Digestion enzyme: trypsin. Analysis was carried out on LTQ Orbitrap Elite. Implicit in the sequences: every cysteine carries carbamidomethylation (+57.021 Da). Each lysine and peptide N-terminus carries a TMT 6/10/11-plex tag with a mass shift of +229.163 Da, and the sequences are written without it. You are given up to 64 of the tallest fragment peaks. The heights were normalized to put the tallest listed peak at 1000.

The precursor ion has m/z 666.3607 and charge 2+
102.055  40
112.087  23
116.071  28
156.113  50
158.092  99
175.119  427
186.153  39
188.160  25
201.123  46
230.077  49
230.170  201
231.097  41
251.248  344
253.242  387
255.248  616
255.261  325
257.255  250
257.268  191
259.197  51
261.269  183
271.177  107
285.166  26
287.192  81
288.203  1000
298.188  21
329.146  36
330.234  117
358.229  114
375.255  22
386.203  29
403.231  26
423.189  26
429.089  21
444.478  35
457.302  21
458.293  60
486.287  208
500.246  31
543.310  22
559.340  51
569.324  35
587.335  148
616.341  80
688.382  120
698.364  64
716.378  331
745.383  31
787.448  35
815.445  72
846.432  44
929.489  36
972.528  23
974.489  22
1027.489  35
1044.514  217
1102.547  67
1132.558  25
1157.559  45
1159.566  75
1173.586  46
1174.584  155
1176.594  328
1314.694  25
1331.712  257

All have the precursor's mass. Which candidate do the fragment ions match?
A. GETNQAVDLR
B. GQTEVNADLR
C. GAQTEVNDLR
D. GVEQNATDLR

The answer is GAQTEVNDLR, option C. Tally of matched b and y ions: 7 for A, 6 for B, 15 for C and 6 for D.

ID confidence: 0.99
Peak assignments:
imm. E: 102.055
imm. R-NH3: 112.087
y1-NH3: 158.092
y1: 175.119
internal ND: 230.077
cleaved tag: 230.170
internal TE: 231.097
a1: 259.197
y2-NH3: 271.177
b1: 287.192
y2: 288.203
internal VND: 329.146
a2: 330.234
b2: 358.229
y3-NH3: 386.203
y3: 403.231
a3: 458.293
b3: 486.287
y4-NH3: 500.246
a4: 559.340
b4-H2O: 569.324
b4: 587.335
y5: 616.341
a5: 688.382
b5-H2O: 698.364
b5: 716.378
y6: 745.383
a6: 787.448
b6: 815.445
y7: 846.432
b7: 929.489
y8: 974.489
b8-NH3: 1027.489
b8: 1044.514
parent: 1331.712